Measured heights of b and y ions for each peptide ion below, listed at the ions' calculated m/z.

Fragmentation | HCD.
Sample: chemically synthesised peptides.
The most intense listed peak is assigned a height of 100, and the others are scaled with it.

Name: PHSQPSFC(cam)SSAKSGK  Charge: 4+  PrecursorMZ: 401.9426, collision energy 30
147.113 10 "y1"
204.134 12 "y2"
225.608 10 "b4++"
235.119 100 "b2"
245.653 2 "y5++"
274.135 3 "b5++"
289.169 7 "y6++"
291.166 42 "y3"
317.651 3 "b6++"
322.151 15 "b3"
324.492 2 "y9+++"
332.685 11 "y7++"
385.854 17 "y11+++"
412.700 71 "y8++"
419.261 19 "y4"
450.210 60 "b4"
486.234 31 "y9++"
490.298 19 "y5"
529.750 23 "y10++"
577.330 39 "y6"
578.277 7 "y11++"
634.294 3 "b6"
664.362 95 "y7"
824.393 49 "y8"
971.461 3 "y9"
1058.494 6 "y10"

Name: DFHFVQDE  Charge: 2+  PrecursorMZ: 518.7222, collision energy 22
148.060 46 "y1"
263.087 100 "y2"
323.653 1 "b5++"
387.682 9 "b6++"
391.146 16 "y3"
400.162 13 "b3"
445.196 25 "b7++"
490.214 2 "y4"
547.230 25 "b4"
637.283 1 "y5"
646.298 61 "b5"
774.357 89 "b6"
889.384 48 "b7"

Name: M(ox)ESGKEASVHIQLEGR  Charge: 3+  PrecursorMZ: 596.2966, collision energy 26
175.119 3 "y1"
232.140 27 "y2"
277.085 25 "b2"
358.208 5 "y6++"
361.183 11 "y3"
364.117 8 "b3"
426.738 58 "y7++"
474.267 20 "y4"
476.272 5 "y8++"
519.788 4 "y9++"
536.740 100 "b10++"
555.307 31 "y10++"
593.282 35 "b11++"
602.326 86 "y5"
619.828 37 "y11++"
657.311 22 "b12++"
678.276 9 "b6"
683.875 12 "y12++"
712.386 36 "y13++"
713.853 11 "b13++"
715.410 67 "y6"
755.902 90 "y14++"
778.375 29 "b14++"
820.424 10 "y15++"
836.345 5 "b8"
852.469 21 "y7"
935.414 26 "b9"
1038.569 3 "y9"

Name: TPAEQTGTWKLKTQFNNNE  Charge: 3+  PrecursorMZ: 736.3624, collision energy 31
148.060 46 "y1"
199.108 100 "b2"
262.103 53 "y2"
270.145 56 "b3"
376.146 20 "y3"
399.187 46 "b4"
490.189 12 "y4"
527.246 37 "b5"
550.772 3 "b10++"
607.314 19 "b11++"
628.294 17 "b6"
637.258 6 "y5"
671.362 14 "b12++"
685.315 23 "b7"
721.886 7 "b13++"
785.915 10 "b14++"
786.363 24 "b8"
790.397 7 "y13++"
840.921 6 "y14++"
859.449 11 "b15++"
904.950 6 "y15++"
916.471 15 "b16++"
969.471 11 "y16++"
972.442 19 "b9"
973.492 23 "b17++"
994.459 14 "y8"
1004.990 23 "y17++"
1053.516 5 "y18++"
1100.537 5 "b10"
1107.543 13 "y9"
1213.621 7 "b11"
1235.638 7 "y10"

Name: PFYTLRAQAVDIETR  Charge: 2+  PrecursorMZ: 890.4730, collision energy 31
175.119 24 "y1"
245.128 19 "b2"
276.167 78 "y2"
405.209 3 "y3"
408.192 10 "b3"
509.239 4 "b4"
518.293 100 "y4"
524.782 4 "b9++"
631.830 19 "b11++"
778.425 6 "b6"
803.417 11 "b14++"
803.426 11 "y7"
931.484 4 "y8"
1002.521 21 "y9"
1147.626 5 "b10"
1262.653 94 "b11"
1375.737 6 "b12"
1504.779 38 "b13"

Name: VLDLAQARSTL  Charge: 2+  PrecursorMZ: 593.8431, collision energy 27
132.102 2 "y1"
213.160 39 "b2"
233.150 4 "y2"
320.182 2 "y3"
328.187 63 "b3"
338.193 1 "y6++"
373.711 2 "y7++"
430.253 2 "y8++"
434.256 2 "b8++"
441.271 9 "b4"
476.283 13 "y4"
477.772 1 "b9++"
487.767 2 "y9++"
512.308 10 "b5"
528.296 2 "b10++"
544.309 6 "y10++"
547.320 28 "y5"
640.366 3 "b6"
675.378 53 "y6"
711.404 3 "b7"
746.416 74 "y7"
859.500 26 "y8"
867.505 5 "b8"
954.537 3 "b9"
974.527 100 "y9"
1055.584 3 "b10"
1087.611 9 "y10"

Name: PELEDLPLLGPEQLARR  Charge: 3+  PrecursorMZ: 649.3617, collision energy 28
175.119 3 "y1"
227.103 45 "b2"
340.187 11 "b3"
463.762 4 "y8++"
469.229 6 "b4"
520.304 2 "y9++"
576.846 1 "y10++"
584.256 8 "b5"
625.372 39 "y11++"
681.914 27 "y12++"
697.340 3 "b6"
739.428 31 "y13++"
803.949 43 "y14++"
860.491 100 "y15++"
907.477 2 "b8"
925.013 33 "y16++"
926.517 1 "y8"

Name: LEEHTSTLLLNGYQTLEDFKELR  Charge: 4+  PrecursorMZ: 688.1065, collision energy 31
175.119 10 "y1"
243.134 6 "b2"
288.203 22 "y2"
346.708 7 "y5++"
399.685 4 "b7++"
404.222 4 "y6++"
417.246 10 "y3"
426.894 1 "y10+++"
456.227 15 "b8++"
468.743 5 "y7++"
481.249 4 "y11+++"
509.235 4 "b4"
512.769 12 "b9++"
525.285 7 "y8++"
538.270 1 "y13+++"
545.341 6 "y4"
569.311 4 "b10++"
575.809 21 "y9++"
575.965 2 "y14+++"
610.283 7 "b5"
639.838 30 "y10++"
654.843 5 "b12++"
692.409 12 "y5"
697.315 4 "b6"
721.370 23 "y11++"
749.880 62 "y12++"
793.417 2 "y20+++"
798.363 57 "b7"
806.902 100 "y13++"
821.408 2 "b21+++"
836.431 4 "y21+++"
863.444 41 "y14++"
879.445 2 "y22+++"
907.470 2 "b16++"
911.447 76 "b8"
919.986 14 "y15++"
936.479 26 "y7"
1024.531 54 "b9"
1049.563 15 "y8"
1137.615 6 "b10"
1150.610 24 "y9"
1278.669 9 "y10"